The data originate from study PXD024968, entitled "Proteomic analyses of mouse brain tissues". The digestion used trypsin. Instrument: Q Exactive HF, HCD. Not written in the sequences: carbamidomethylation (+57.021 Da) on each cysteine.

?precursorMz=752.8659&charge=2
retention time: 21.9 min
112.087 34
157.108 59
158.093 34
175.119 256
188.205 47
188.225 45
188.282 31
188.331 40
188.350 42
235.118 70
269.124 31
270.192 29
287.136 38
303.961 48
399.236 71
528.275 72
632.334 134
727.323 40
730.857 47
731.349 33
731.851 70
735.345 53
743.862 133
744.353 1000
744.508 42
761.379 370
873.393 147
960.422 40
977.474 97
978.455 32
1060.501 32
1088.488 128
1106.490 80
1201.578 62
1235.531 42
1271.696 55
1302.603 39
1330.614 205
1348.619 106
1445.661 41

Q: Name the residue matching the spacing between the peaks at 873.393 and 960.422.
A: With a residue mass of 87.032, serine (S) matches the gap of 87.029.

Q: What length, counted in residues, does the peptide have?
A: Peptide length = 12 residues.

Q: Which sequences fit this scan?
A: RLEETDESQLER
Match probability: 99%
Lower-ranked matches: none

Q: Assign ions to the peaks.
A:
y1	175.12
y5	632.33
y6	761.38
y9	1106.49
y10	1235.53
y11	1348.62
b2	270.19
b3	399.24
b4	528.28
b6	744.35
b7	873.39
b8	960.42
b9	1088.49
b10	1201.58
b11	1330.61
y1-H2O	157.11
y1-NH3	158.09
y2-NH3	287.14
b6-NH3	727.32
parent-H2O++	743.86
R-NH3 immonium	112.09

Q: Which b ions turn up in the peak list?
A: b2, b3, b4, b6, b7, b8, b9, b10 and b11.

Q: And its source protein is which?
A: Titin (Ttn, A2ASS6), residues 1448 to 1459.

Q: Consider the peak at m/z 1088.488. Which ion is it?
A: What appears at m/z 1088.488 is b9, namely the first 9 residues (RLEETDESQ), charge 1+.

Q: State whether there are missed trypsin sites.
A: 1 altogether: after R1.